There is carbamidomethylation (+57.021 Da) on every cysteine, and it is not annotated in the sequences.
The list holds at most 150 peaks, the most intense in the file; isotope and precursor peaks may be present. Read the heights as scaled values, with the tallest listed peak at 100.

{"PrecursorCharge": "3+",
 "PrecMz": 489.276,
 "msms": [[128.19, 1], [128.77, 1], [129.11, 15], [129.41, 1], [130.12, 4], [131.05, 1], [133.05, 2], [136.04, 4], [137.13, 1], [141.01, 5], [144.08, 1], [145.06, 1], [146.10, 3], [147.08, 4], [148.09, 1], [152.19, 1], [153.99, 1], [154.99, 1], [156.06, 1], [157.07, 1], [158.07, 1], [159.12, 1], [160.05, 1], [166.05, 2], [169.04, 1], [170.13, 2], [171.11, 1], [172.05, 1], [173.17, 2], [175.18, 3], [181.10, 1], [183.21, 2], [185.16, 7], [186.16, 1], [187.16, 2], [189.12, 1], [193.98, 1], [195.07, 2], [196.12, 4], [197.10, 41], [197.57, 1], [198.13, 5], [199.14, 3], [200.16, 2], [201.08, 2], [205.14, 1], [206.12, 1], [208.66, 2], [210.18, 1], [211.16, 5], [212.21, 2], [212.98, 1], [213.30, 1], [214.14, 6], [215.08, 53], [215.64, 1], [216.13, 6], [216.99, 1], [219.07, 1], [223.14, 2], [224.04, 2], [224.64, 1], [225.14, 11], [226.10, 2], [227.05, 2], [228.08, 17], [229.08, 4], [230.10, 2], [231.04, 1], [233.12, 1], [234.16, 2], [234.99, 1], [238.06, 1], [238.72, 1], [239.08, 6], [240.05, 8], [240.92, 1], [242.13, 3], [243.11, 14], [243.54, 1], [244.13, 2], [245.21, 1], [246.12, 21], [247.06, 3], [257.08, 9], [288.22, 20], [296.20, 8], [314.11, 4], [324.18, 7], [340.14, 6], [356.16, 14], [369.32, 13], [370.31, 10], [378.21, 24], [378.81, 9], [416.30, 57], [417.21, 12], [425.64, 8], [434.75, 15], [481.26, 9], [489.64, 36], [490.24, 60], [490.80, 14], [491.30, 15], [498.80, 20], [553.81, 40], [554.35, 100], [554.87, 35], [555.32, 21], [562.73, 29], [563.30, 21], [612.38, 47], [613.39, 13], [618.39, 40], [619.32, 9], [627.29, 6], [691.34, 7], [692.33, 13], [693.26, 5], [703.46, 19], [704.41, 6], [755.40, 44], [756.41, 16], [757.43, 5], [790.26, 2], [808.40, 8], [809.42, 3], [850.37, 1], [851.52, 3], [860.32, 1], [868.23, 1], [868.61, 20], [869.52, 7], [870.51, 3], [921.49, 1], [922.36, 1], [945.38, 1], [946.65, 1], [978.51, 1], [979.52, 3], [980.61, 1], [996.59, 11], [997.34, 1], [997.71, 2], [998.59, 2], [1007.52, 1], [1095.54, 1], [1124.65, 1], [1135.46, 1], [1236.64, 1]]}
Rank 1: ELVQQIHSDIRK 99%
PTMs: none; Formula: C63H108N20O20; Share of listed intensity explained: 42%; Backbone bonds with an ion: 8 of 11; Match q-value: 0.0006; Precursor neutral mass: 1464.806 Da; Residues whose order the peaks leave open: E1-L2, S8-D9, I10-R11
Peak labels:
y_1+	147.08
y_3+	416.30
y_3++	208.66
y_5+	618.39
y_6+	755.40
y_6++	378.21
y_7+	868.61
y_7++	434.75
y_8+	996.59
y_8++	498.80
y_9++	562.73
y_10++	612.38
b_2+	243.11
b_6++	356.16
y_1-H2O+	129.11
y_6-H2O++	369.32
y_7-NH3+	851.52
y_9-H2O++	553.81
b_2-H2O+	225.14
b_3-H2O+	324.18
a_2+	215.08
y_3+ isotope	417.21
y_5+ isotope	619.32
y_6+ isotope	756.41
y_7+ isotope	869.52

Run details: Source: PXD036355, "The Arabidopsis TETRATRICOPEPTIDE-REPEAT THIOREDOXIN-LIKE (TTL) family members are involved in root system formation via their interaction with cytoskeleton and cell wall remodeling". The material is from Arabidopsis thaliana. Conditions of this sample: material: seedlings (2-week-old); extract: anti-GFP immunoprecipitate. Protease used: trypsin. Instrument for these spectra: Orbitrap Fusion. Fragments were measured at unit resolution, so match them within 0.5 m/z.